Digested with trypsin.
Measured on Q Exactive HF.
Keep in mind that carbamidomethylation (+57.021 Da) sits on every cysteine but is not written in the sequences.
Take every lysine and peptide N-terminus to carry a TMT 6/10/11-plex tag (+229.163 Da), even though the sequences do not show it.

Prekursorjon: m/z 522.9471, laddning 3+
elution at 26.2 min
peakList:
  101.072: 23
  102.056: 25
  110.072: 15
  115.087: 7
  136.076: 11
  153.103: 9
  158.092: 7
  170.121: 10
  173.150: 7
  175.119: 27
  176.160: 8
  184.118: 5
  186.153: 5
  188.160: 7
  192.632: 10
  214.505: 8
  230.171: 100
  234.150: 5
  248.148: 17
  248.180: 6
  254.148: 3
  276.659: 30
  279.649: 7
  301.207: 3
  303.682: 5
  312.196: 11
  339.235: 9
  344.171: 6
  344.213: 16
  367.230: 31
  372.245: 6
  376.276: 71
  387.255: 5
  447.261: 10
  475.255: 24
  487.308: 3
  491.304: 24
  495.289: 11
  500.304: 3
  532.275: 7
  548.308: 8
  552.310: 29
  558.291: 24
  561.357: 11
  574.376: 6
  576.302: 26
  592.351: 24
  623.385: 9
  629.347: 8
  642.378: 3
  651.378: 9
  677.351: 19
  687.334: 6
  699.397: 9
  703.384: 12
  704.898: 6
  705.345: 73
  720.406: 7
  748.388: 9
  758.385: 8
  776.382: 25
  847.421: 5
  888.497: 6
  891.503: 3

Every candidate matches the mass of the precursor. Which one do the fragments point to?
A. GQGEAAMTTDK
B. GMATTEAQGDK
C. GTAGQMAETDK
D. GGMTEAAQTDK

D (GGMTEAAQTDK).

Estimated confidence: 0.99
Marked peaks:
y1	376.276
y2	491.304
y3	592.351
y4	720.406
b2	344.213
b3	475.255
b4	576.302
b5	705.345
b6	776.382
b7	847.421
y4-NH3	703.384
b4-H2O	558.291
b5-H2O	687.334
a3	447.261
a4	548.308
a5	677.351
a6	748.388
Q immonium	101.072
E immonium	102.056
whole tag	230.171